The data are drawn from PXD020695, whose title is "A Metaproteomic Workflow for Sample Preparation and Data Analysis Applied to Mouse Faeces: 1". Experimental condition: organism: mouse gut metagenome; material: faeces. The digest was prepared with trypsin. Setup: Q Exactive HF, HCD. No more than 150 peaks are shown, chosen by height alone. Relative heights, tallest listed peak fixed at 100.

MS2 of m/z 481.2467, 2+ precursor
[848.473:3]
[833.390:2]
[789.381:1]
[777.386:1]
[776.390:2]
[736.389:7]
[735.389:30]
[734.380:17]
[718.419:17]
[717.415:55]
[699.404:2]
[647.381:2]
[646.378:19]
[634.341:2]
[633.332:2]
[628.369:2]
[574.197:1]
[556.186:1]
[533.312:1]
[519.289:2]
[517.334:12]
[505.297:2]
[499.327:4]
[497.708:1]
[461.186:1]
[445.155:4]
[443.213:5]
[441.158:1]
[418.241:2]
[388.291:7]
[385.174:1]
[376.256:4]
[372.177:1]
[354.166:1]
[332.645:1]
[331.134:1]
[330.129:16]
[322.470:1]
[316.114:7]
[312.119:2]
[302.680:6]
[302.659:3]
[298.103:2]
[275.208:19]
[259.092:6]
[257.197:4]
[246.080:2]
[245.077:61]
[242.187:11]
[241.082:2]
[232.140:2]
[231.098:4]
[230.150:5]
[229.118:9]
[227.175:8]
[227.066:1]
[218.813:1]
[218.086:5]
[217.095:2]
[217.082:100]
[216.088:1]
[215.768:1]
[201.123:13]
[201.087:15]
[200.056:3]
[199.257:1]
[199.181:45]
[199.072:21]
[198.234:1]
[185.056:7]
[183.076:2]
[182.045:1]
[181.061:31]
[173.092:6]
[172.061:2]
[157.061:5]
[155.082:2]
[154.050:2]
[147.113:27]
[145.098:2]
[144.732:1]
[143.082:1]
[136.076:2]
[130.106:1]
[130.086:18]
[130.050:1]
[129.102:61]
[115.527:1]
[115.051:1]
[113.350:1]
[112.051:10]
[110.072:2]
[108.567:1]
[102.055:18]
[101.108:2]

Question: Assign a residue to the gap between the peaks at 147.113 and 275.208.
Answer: Observed 128.095, residue mass 128.095, matched to lysine (K).

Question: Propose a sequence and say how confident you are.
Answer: DEAEELKK
Assignment confidence: 99%

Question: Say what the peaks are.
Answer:
a(2)	217.082
b(2)	245.077
y(1)-H2O	129.102
y(6)	717.415
y(1)	147.113
y(2)	275.208
y(5)	646.378
y(1)-NH3	130.086
Imm-E	102.055
y(6) 13C	718.419
internal-EAE	330.129
internal-EA	201.087
y(4)	517.334
internal-LK	242.187
y(3)	388.291
b(3)	316.114
internal-EA-CO	173.092
internal-EE	259.092
a(2) 13C	218.086
internal-AEEL	443.213
y(2)-H2O	257.197
b(4)	445.155
y(4)-H2O	499.327
internal-EE-CO	231.098
y(5)-H2O	628.369
internal-EE-H2O	241.082
y(5) 13C	647.381
y(6)-H2O	699.404
internal-EAE-H2O	312.119
b(2) 13C	246.080
internal-EA-H2O	183.076
b(3)-H2O	298.103
Imm-K	101.108
b(5)-H2O	556.186
b(5)	574.197
internal-EAE 13C	331.134
internal-EEL	372.177
internal-EEL-H2O	354.166
y(1)-H2O 13C	130.106
b(2)-H2O	227.066

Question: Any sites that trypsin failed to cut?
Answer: missed=1; after K7.